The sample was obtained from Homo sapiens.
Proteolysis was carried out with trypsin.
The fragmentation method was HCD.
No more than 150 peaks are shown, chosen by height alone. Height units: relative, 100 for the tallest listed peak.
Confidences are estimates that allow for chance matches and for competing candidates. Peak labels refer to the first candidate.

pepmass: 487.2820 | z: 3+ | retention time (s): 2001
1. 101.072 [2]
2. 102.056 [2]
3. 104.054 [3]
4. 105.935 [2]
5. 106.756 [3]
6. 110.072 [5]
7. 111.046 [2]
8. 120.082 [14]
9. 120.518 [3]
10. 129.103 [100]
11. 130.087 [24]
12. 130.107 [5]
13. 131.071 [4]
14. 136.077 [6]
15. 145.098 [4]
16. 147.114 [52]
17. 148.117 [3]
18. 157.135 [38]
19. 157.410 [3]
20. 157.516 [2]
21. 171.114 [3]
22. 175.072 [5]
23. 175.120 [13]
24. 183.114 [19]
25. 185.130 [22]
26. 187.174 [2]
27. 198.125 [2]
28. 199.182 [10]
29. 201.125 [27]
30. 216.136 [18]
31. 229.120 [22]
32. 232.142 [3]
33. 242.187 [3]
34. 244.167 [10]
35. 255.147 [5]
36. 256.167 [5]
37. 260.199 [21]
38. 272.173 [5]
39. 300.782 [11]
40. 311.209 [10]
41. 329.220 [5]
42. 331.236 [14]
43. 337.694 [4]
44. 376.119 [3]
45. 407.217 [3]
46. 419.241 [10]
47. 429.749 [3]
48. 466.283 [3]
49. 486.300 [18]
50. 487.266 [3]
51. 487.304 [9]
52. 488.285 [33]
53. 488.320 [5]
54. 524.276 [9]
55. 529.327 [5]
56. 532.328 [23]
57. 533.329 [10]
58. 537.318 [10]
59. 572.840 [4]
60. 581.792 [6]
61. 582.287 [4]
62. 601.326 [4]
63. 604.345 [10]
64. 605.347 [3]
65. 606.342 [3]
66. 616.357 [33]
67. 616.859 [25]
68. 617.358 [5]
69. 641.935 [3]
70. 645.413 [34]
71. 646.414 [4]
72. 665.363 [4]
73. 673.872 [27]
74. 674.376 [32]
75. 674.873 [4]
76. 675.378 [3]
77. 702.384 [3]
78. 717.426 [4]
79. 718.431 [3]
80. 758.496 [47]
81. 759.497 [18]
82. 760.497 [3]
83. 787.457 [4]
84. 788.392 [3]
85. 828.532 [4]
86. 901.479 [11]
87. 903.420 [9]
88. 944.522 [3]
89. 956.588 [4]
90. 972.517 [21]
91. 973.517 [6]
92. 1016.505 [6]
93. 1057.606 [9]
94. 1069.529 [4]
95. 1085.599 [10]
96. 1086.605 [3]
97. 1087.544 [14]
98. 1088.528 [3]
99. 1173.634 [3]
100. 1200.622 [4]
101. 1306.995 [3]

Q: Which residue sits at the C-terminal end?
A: It is lysine (K).

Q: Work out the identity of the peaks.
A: 147.114 is y(1); 260.199 is y(2); 331.236 is y(3); 828.532 is y(7); 956.588 is y(8); 529.327 is y(9)++; 572.840 is y(10)++; 616.357 is y(11)++; 673.872 is y(12)++; 229.120 is b(2); 903.420 is b(8); 1016.505 is b(9); 1200.622 is b(11); 129.103 is y(1)-H2O; 130.087 is y(1)-NH3; 242.187 is y(2)-H2O; 665.363 is y(12)-NH3++; 201.125 is a(2); 101.072 is Imm-Q; 130.107 is y(1)-H2O isotope; 148.117 is y(1) isotope; 616.859 is y(11)++ isotope; 617.358 is y(11)++ 2nd isotope; 674.376 is y(12)++ isotope; 674.873 is y(12)++ 2nd isotope; 675.378 is y(12)++ 3rd isotope

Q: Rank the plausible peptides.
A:
  LDSSTQDRLIALK [90%]
Further peaks fit a co-eluting peptide: SKLILFPR (2+), giving 175.120 is y(1); 216.136 is b(2); 272.173 is y(2); 329.220 is b(3); 419.241 is y(3); 532.328 is y(4); 645.413 is y(5); 758.496 is y(6)